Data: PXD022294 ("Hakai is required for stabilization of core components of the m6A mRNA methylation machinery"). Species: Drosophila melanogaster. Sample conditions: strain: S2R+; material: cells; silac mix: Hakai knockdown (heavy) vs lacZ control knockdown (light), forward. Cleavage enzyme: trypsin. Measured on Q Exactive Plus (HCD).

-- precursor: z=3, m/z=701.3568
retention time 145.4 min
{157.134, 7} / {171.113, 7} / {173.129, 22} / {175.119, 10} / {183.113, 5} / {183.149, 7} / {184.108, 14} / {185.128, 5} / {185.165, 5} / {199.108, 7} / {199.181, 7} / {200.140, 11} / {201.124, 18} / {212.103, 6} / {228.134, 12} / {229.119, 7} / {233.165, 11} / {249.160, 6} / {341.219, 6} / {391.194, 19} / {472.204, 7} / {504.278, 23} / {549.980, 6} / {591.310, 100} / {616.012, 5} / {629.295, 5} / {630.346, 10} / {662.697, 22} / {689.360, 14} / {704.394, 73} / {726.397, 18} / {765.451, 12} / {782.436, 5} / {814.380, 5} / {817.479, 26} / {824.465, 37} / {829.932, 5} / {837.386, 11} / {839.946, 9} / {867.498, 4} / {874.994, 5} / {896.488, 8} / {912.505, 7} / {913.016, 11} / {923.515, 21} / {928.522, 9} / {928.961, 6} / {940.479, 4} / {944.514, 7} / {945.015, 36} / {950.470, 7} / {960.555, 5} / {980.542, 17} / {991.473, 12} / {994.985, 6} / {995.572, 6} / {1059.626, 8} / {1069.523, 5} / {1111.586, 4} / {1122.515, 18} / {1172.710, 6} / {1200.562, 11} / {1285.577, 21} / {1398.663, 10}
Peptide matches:
1. LDQDLDKYMYLISLSER (confident, 99%)
Modified residues: none
Molecular formula: C93H148N22O31S
Calculated mass: 2101.0402 Da
Ions assigned:
{157.134, 7} <unassigned> / {171.113, 7} <unassigned> / {173.129, 22} <unassigned> / {175.119, 10} <y1> / {183.113, 5} <unassigned> / {183.149, 7} <unassigned> / {184.108, 14} <unassigned> / {185.128, 5} <unassigned> / {185.165, 5} <unassigned> / {199.108, 7} <unassigned> / {199.181, 7} <unassigned> / {200.140, 11} <unassigned> / {201.124, 18} <a2> / {212.103, 6} <unassigned> / {228.134, 12} <unassigned> / {229.119, 7} <b2> / {233.165, 11} <unassigned> / {249.160, 6} <unassigned> / {341.219, 6} <unassigned> / {391.194, 19} <y3> / {472.204, 7} <b4> / {504.278, 23} <y4> / {549.980, 6} <unassigned> / {591.310, 100} <y5> / {616.012, 5} <unassigned> / {629.295, 5} <unassigned> / {630.346, 10} <unassigned> / {662.697, 22} <unassigned> / {689.360, 14} <unassigned> / {704.394, 73} <y6> / {726.397, 18} <unassigned> / {765.451, 12} <unassigned> / {782.436, 5} <unassigned> / {814.380, 5} <unassigned> / {817.479, 26} <y7> / {824.465, 37} <unassigned> / {829.932, 5} <unassigned> / {837.386, 11} <unassigned> / {839.946, 9} <unassigned> / {867.498, 4} <unassigned> / {874.994, 5} <unassigned> / {896.488, 8} <unassigned> / {912.505, 7} <unassigned> / {913.016, 11} <unassigned> / {923.515, 21} <unassigned> / {928.522, 9} <unassigned> / {928.961, 6} <y15-NH3^2> / {940.479, 4} <unassigned> / {944.514, 7} <unassigned> / {945.015, 36} <unassigned> / {950.470, 7} <unassigned> / {960.555, 5} <unassigned> / {980.542, 17} <y8> / {991.473, 12} <b8> / {994.985, 6} <y16^2> / {995.572, 6} <unassigned> / {1059.626, 8} <unassigned> / {1069.523, 5} <unassigned> / {1111.586, 4} <y9> / {1122.515, 18} <b9> / {1172.710, 6} <unassigned> / {1200.562, 11} <unassigned> / {1285.577, 21} <b10> / {1398.663, 10} <b11>